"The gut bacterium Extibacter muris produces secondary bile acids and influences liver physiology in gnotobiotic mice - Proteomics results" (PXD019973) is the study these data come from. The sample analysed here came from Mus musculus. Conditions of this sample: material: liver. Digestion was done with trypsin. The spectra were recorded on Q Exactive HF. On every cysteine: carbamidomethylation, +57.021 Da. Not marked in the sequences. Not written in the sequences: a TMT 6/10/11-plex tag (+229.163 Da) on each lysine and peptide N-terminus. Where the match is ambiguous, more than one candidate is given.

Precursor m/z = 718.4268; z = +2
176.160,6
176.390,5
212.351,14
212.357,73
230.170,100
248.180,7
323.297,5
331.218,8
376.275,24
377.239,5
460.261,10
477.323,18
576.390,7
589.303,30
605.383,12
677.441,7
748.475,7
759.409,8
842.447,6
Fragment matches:
ion	m/z
intact tag	230.170
b1	331.218
y1	376.275
b2	460.261
y2	477.323
y3	576.390
b3	589.303
y4	677.441
y5	748.475
b5	759.409
b6-H2O	842.447
Peptide: TEEVATVTK (99%)
PTMs: only the fixed ones; Theoretical neutral mass: 1434.8336 Da; Matched intensity: 64%; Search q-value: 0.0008; Protein match: Protein 4.1 (Epb41, A0A068WAQ5); Position in protein: 486-494; Organism: Mus musculus; Observed mass: 1434.839 Da